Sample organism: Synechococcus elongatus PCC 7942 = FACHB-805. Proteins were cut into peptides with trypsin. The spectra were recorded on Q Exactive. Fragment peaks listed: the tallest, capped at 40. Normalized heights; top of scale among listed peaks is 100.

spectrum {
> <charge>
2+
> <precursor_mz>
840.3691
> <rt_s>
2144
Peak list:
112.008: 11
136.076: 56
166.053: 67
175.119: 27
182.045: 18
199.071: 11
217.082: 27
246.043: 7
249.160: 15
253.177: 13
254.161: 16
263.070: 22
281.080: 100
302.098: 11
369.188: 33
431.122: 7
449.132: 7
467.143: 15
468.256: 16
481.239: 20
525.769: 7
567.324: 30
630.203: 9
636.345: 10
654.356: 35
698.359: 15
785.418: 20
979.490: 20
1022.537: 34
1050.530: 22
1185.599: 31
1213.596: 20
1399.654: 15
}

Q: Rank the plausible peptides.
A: RPDVVSPGGNAYGEDM[Oxidation]
Certainty: confident, 99%
Other possibilities: nothing close

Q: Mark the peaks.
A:
m/z 136.076: immonium Y
m/z 166.053: y1
m/z 217.082: y2-CH4SO
m/z 254.161: b2
m/z 263.070: y2-H2O
m/z 281.080: y2
m/z 302.098: internal GED
m/z 369.188: b3
m/z 449.132: y4-H2O
m/z 467.143: y4
m/z 468.256: b4
m/z 525.769: b11++
m/z 567.324: b5
m/z 630.203: y5
m/z 636.345: b6-H2O
m/z 654.356: b6
m/z 979.490: b10
m/z 1022.537: a11
m/z 1050.530: b11
m/z 1185.599: a12
m/z 1213.596: b12
m/z 1399.654: b14

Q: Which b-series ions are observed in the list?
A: b2, b3, b4, b5, b6, b10, b11, b12 and b14.